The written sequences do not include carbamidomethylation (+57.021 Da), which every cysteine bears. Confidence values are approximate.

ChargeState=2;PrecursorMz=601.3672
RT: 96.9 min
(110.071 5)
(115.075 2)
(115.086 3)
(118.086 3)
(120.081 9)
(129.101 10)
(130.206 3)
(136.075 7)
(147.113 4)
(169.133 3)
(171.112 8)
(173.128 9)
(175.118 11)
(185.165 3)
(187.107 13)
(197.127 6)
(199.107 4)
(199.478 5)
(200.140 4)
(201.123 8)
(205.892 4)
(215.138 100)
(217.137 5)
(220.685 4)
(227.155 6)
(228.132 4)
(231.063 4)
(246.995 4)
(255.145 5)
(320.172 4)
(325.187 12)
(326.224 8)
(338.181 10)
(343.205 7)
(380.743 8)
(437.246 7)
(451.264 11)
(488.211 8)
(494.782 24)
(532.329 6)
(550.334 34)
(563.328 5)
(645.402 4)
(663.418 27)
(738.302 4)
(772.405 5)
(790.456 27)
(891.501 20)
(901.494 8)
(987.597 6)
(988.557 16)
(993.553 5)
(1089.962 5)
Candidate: ISHLVLPVQPV (99%)
Modified residues: none
Elemental formula: C57H96N14O14
Precursor mass error: -2.7 ppm
Share of listed intensity explained: 51%
Cleavages seen: 8 of 10
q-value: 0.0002
Source protein: Torsin-1A-interacting protein 2 (TOR1AIP2, Q8NFQ8)
Location: 450-460
Organism: Homo sapiens
Precursor neutral mass: 1200.720 Da
Cleavage: one end was not made by the enzyme
Assignments: imm. H (110.071), y1 (118.086), a2 (173.128), y2-18 (197.127), int VQ-28 (200.140), b2 (201.123), y2 (215.138), int VQ (228.132), b3-18 (320.172), y3-18 (325.187), b3 (338.181), b7^2 (380.743), int SHLV (437.246), b4 (451.264), b5-18 (532.329), b5 (550.334), b6-18 (645.402), b6 (663.418), b9 (987.597)

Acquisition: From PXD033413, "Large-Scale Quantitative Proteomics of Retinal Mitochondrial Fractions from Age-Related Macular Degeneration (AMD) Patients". This one is from Homo sapiens. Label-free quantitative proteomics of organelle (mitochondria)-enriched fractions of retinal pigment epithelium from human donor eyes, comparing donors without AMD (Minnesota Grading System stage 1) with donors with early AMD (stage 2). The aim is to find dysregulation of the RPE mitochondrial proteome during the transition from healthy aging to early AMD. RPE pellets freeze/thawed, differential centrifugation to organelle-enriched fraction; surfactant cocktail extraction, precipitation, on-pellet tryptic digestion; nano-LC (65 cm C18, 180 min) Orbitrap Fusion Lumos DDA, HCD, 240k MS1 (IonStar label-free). The sample: material: retinal pigment epithelium, organelle-enriched fraction; clinical group: no AMD (Minnesota Grading System stage 1). Enzyme used for proteolysis: trypsin. Acquired on Orbitrap Fusion Lumos.